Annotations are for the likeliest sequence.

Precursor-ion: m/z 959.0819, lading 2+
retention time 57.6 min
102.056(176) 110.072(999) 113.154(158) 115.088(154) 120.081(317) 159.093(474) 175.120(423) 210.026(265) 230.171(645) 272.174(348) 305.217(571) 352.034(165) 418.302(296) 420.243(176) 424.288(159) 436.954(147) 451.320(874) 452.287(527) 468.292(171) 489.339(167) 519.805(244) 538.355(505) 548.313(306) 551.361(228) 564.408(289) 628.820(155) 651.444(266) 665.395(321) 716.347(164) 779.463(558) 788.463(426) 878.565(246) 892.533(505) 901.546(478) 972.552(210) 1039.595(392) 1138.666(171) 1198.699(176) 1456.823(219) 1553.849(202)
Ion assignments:
| m/z | ion |
|---|---|
| 451.320 | y1 |
| 538.355 | y2 |
| 651.444 | y3 |
| 878.565 | y5 |
| 452.287 | b1 |
| 551.361 | b2 |
| 665.395 | b3 |
| 892.533 | b5 |
| 1039.595 | b6 |
| 1138.666 | b7 |
| 424.288 | a1 |
| 120.081 | immonium F |
| 305.217 | tag ion |
Proposed peptide: [TMTpro]-FVNNLFVQLSK[TMTpro] (confident, 99%)
Modifications: a TMTpro tag on the N-terminus and a TMTpro tag on K11; Chemical formula: C78[13C]14H147N17[15N]4O22; Calculated mass: 1916.1381 Da; Mass error: +5.8 ppm; Intensity explained: 38%; Cleavages seen: 9 of 10; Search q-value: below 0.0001; Taxon: Mus musculus; Measured neutral mass: 1916.149 Da; Order not shown by the fragments: N4-L5

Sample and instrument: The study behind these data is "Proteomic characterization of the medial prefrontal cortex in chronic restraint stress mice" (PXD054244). Sampled organism(s): Mus musculus. The sample: material: medial prefrontal cortex. The digesting enzyme was trypsin. Run on Orbitrap Fusion Lumos.